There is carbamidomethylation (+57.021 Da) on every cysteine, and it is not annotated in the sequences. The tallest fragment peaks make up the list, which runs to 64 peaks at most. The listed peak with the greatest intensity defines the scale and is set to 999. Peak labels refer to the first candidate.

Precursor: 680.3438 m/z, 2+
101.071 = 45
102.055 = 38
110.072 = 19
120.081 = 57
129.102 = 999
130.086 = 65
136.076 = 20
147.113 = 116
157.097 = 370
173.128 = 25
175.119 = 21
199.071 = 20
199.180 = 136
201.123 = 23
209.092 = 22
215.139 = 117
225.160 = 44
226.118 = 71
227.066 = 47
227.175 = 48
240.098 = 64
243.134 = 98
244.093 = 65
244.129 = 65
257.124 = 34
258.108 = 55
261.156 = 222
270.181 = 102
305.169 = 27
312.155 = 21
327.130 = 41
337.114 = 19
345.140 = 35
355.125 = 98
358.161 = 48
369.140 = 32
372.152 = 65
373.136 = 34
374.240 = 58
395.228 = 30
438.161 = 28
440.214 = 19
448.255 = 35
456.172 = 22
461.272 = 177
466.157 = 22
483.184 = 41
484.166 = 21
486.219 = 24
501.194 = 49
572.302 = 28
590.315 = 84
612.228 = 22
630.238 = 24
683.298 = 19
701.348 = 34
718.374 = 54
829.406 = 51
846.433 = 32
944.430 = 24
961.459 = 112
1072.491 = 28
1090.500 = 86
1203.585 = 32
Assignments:
mz,ion
147.113,y1
261.156,y2
374.240,y3
461.272,y4
590.315,y5
718.374,y6
846.433,y7
961.459,y8
1090.500,y9
1203.585,y10
157.097,b1
270.181,b2
130.086,y1-NH3
244.129,y2-NH3
572.302,y5-H2O
701.348,y6-NH3
829.406,y7-NH3
944.430,y8-NH3
1072.491,y9-H2O
129.102,a1
173.128,SL-CO internal
201.123,SL internal
215.139,IE-CO internal
240.098,QE-H2O internal
243.134,IE internal
244.093,DQ internal
257.124,QQ internal
258.108,QE internal
327.130,QES-H2O internal
345.140,QES internal
355.125,EDQ-H2O internal
358.161,IED internal
372.152,DQQ internal
373.136,EDQ internal
486.219,IEDQ internal
501.194,EDQQ internal
101.071,imm Q
102.055,imm E
Suggested sequence: (+43.01)-IIEDQQESLNK
Estimated confidence: secure, 99%
Calculated mass: 1358.6678 Da; Matched intensity: 81%; Species: Homo sapiens; Residues the ladder does not order: none

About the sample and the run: Taxon: Homo sapiens. The protease here was trypsin. Note that fragmentation was by HCD.